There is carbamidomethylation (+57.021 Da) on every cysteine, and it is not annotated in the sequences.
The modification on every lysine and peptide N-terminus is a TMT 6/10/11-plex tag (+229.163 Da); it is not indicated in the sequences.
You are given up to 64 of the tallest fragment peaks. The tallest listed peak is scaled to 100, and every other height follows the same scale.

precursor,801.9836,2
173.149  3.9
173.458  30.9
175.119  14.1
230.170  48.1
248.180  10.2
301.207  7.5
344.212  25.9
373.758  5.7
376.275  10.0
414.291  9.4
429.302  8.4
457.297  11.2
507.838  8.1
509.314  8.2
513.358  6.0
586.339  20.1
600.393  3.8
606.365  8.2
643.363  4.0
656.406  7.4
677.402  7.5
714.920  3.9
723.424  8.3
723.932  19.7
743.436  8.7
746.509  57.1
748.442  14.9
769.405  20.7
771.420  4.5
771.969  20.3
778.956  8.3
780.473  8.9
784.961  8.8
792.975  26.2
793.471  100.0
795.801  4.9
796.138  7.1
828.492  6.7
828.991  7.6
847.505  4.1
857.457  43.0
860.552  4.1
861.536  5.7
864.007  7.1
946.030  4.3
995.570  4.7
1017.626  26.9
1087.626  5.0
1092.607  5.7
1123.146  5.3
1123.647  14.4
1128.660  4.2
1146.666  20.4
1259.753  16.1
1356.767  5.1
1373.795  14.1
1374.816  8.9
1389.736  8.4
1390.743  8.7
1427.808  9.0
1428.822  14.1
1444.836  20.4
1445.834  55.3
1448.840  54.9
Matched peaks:
  793.471 p-NH3 2+
  746.509 y4
  230.170 intact tag
  857.457 b6
  1017.626 y7
  792.975 p-H2O 2+
  344.212 b1
  1146.666 y8
  586.339 b3
  1259.753 y9
  175.119 y1
  457.297 b2
  429.302 a2
  509.314 y7 2+
  861.536 y5
  1128.660 y8-H2O
  643.363 b4
  714.920 b9 2+
Candidates, best first:
* NIEGVDKLTR, probability 0.99
Modifications: only the fixed ones
Elemental formula: C64[13C]8H125N17[15N]2O21
Calculated monoisotopic mass: 1601.9507 Da
Error: +1.2 ppm
Bonds covered: 7 of 9
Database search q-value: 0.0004
Source protein: Protein phosphatase 1 regulatory subunit 7 (PPP1R7, Q15435)
Residues: 156-165
Taxon: Homo sapiens
Residues the ladder does not order: K7-T9
Likely also present: ALVSGKPAESSAVAATEK, charge 3, m/z 801.81; its peaks: y1 376.275, b2 414.291, b3 513.358, b4 600.393, y3 606.365, y4 677.402, y5 748.442, y6 847.505, y9 1092.607, y12 1389.736

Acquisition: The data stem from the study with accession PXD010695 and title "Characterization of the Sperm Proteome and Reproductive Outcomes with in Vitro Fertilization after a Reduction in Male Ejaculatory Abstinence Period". Sample from Homo sapiens. Experimental condition: material: sperm from semen; clinical group: normal. Proteins were subjected to digestion with trypsin. The instrument in this experiment was Orbitrap Fusion; ions were fragmented by HCD.